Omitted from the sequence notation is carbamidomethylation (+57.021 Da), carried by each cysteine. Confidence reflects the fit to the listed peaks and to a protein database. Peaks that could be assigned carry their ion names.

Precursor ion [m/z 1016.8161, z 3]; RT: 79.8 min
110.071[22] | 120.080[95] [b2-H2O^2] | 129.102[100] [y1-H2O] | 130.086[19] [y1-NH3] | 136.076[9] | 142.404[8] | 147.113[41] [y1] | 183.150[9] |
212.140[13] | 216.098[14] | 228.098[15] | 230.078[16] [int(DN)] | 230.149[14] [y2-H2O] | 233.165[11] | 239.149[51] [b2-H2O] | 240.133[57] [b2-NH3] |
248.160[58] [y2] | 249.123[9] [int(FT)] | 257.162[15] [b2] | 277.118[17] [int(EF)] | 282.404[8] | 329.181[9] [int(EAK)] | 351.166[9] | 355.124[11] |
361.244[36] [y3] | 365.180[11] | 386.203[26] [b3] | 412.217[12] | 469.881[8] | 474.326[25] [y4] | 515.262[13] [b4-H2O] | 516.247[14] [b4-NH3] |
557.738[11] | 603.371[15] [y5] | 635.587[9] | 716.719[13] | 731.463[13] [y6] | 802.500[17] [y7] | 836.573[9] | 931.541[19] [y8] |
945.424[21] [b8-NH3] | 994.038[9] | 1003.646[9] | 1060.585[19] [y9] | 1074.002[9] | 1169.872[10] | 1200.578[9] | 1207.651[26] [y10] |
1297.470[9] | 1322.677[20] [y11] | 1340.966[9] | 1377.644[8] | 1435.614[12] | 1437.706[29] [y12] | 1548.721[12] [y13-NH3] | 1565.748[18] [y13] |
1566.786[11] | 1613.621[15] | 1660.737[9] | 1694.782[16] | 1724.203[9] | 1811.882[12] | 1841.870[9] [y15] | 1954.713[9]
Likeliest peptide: QKEFTDNVSSAFEQDDFEEAKEILTK
How sure: confident
Could also be: n/a
Theoretical neutral mass: 3047.4248 Da | Mass error: +0.6 ppm | Explained intensity: 69% | Source protein: Iron-sulfur cluster co-chaperone protein HscB (HSCB, Q8IWL3) | Residues: 192-217 | Residues whose order the peaks leave open: Q1-K2, F4-A11, F12-E13

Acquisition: Organism(s): Homo sapiens. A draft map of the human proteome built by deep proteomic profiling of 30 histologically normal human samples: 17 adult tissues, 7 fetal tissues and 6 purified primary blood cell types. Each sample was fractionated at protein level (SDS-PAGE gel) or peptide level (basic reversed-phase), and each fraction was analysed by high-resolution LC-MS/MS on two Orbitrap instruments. The sample: clinical group: histologically normal; time: adult; material: rectum; extract: basic reversed-phase peptide fractionation; method: basic reversed-phase fractionation, LTQ Orbitrap Elite; fraction: 05. The protein sample was treated with trypsin for digestion. Fragmentation: HCD.